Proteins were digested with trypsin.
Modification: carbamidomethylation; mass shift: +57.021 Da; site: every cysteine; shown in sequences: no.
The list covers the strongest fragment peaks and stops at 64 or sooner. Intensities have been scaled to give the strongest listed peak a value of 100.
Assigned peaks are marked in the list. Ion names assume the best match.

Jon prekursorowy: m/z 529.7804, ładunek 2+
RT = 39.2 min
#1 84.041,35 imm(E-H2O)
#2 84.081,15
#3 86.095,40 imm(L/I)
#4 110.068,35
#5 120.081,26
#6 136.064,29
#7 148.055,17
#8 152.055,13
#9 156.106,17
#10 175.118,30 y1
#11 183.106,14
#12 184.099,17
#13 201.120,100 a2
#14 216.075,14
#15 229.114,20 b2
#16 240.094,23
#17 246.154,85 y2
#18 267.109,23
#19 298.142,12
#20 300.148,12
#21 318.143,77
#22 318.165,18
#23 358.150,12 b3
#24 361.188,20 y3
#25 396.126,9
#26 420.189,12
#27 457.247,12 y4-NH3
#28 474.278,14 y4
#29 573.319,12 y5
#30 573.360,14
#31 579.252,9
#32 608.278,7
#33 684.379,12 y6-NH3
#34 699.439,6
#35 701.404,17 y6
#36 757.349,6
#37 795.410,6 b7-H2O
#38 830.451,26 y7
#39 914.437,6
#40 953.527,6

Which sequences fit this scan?
DIEQVLDAR
Match probability: 99%
Other contenders: none in contention

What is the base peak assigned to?
Ion: a2. m/z: 201.120. Corresponds to the first 2 residues (DI), charge 1+, minus CO.

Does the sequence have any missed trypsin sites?
Zero missed sites.

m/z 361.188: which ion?
The peak at m/z 361.188 is assigned to y3, which represents the last 3 residues (DAR), charge 1+.

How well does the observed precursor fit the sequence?
m/z (calc) = 529.7775; error = +5.5 ppm.